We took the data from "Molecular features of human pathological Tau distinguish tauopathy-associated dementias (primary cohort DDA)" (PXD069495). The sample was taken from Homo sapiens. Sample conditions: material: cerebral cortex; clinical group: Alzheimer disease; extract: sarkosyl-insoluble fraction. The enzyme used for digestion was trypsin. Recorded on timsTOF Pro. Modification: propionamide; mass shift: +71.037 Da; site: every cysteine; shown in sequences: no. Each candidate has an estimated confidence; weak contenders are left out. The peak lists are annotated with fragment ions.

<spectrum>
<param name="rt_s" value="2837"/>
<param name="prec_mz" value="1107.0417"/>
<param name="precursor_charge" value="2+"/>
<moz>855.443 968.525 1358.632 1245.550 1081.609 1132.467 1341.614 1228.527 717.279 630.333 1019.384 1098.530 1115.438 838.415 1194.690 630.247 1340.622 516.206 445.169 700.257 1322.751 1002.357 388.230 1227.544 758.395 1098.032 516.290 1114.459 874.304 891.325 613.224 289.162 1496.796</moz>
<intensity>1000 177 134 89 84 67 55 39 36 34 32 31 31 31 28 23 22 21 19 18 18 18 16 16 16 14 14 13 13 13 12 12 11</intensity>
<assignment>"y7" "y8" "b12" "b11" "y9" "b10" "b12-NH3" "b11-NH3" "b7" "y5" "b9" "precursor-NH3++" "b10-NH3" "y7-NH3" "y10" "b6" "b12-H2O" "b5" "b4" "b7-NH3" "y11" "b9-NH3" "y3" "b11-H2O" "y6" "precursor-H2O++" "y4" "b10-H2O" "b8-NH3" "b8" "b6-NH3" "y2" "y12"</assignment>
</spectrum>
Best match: NTNDANSCQIIIPQNQVNR (99%)
Mods: only the fixed ones | Formula: C89H149N31O33S | Calculated mass: 2212.0655 Da | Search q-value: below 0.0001 | Measured neutral mass: 2212.069 Da | Residues the ladder does not order: N1-D4, N18-R19